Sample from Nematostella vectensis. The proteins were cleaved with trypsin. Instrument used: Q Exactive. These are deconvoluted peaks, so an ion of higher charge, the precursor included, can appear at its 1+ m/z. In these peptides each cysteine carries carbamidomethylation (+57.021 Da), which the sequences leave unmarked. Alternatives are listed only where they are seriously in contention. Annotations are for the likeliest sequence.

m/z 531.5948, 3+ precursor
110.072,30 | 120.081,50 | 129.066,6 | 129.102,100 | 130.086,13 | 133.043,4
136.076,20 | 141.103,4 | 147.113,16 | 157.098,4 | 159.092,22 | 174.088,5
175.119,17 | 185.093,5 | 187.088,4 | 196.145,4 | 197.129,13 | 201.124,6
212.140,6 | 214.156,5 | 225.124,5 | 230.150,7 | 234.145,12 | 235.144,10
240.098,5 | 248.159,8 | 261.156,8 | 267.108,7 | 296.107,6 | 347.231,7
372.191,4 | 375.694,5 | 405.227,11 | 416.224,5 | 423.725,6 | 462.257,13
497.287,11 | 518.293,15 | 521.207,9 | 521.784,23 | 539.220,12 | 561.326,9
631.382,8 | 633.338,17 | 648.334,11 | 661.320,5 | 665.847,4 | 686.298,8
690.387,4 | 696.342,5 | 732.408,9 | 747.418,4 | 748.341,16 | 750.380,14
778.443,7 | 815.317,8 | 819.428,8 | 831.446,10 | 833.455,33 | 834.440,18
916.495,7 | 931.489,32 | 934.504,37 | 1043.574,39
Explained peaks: 110.072 (imm H), 120.081 (imm F), 129.102 (y1-H2O), 130.086 (y1-NH3), 147.113 (y1), 187.088 (y3-NH3 2+), 261.156 (y2), 267.108 (b2), 372.191 (y3-H2O), 518.293 (y4), 521.207 (b5-H2O), 539.220 (b5), 631.382 (y5), 686.298 (b6), 778.443 (y6)
First choice: HENASFEFLKENK
ID confidence: confident, 99%
Also possible: none close
Precursor error: -0.3 ppm
Intensity explained: 35%
Bonds covered: 8 of 12
Protein: peptidylprolyl isomerase (NEMVEDRAFT_v1g129106, A7SRS8)
Protein's organism: Nematostella vectensis
Termini: one end was not made by the enzyme
Residues whose order the peaks leave open: H1-E2, N3-S5, K10-E11